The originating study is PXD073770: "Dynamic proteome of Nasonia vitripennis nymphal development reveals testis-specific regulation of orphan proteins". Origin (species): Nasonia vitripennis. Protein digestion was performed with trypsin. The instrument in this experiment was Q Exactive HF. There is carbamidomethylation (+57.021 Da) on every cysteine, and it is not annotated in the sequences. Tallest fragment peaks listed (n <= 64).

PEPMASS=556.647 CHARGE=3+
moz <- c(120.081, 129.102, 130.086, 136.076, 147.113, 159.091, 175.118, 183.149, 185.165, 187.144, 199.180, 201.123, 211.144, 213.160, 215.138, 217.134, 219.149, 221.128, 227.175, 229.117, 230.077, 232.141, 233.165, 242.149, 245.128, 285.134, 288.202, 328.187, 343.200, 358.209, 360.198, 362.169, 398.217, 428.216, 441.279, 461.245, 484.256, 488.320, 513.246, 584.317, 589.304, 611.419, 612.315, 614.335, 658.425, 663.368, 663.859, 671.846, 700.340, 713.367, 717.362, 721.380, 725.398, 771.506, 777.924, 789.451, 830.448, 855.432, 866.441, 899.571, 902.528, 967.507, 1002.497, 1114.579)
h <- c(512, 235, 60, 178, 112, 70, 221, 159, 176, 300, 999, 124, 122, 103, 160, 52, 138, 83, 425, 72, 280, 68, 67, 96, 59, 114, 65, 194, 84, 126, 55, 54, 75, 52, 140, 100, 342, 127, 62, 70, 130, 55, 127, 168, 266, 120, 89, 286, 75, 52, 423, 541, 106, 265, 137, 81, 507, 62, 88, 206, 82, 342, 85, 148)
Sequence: LLVDIFHLQQTQGR - 0.99
Modified residues: none
Elemental formula: C75H122N22O21
Theoretical neutral mass: 1666.9155 Da
Explained intensity: 59%
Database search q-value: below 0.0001
Protein: Putative hydroxypyruvate isomerase (100117959, A0A7M7G975)
Neutral mass: 1666.919 Da
What each peak is: imm F at 120.08, y1 at 175.12, internal-LV-28 at 185.17, a2 at 199.18, internal-DI-28 at 201.12, internal-LV at 213.16, b2 at 227.18, internal-DI at 229.12, y2 at 232.14, internal-LQ at 242.15, internal-FH at 285.13, internal-LVD at 328.19, y3 at 360.20, internal-IFH at 398.22, y4 at 461.25, y8^2 at 484.26, internal-DIFH at 513.25, y5 at 589.30, y10^2 at 614.34, y11^2 at 671.85, y6-17 at 700.34, y6 at 717.36, y12^2 at 721.38, y13^2 at 777.92, y7 at 830.45, y8 at 967.51, y9 at 1114.58